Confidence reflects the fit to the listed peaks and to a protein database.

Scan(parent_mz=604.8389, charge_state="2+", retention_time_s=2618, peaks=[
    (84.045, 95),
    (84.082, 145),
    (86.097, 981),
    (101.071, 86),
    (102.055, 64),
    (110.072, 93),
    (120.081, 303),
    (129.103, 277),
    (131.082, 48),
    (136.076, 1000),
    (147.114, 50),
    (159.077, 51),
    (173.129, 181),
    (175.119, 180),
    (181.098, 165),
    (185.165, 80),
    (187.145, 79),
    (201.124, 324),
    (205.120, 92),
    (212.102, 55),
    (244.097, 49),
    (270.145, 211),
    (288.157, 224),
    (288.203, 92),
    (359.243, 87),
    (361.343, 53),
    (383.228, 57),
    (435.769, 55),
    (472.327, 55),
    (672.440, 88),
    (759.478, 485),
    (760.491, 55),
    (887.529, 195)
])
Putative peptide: SAYQSSLLALR
Confidence: 0.99
Precursor mass error: +5.9 ppm; Matched intensity: 72%; Bond coverage: 8 of 10; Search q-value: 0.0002; From protein: Probable ATP-citrate synthase (acly, Q54YA0); Protein's organism: Dictyostelium discoideum; Order not shown by the fragments: S1-A2, S6-L7
Peak labels: 175.12 -> y1 +R, 288.20 -> y2 +L, 359.24 -> y3 +A, 472.33 -> y4 +L, 672.44 -> y6 +SL, 759.48 -> y7 +S, 887.53 -> y8 +Q, 159.08 -> b2 +SA, 131.08 -> a2, 173.13 -> int. SL-CO, 201.12 -> int. SL, 270.15 -> int. SSL-H2O, 288.16 -> int. SSL, 84.05 -> immonium Q-NH3, 86.10 -> immonium L/I, 101.07 -> immonium Q, 136.08 -> immonium Y

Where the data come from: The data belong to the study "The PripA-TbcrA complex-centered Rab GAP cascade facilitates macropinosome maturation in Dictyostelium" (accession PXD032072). Organism: Dictyostelium discoideum. Anti-GFP immunoprecipitation from cell lysates, SDS-PAGE, lane cut into three slices, in-gel trypsin digestion; Easy-nLC1000 C18 120 min gradient, Q Exactive top-15 DDA HCD. For digestion, trypsin was used. MS/MS on Q Exactive, fragmentation by HCD.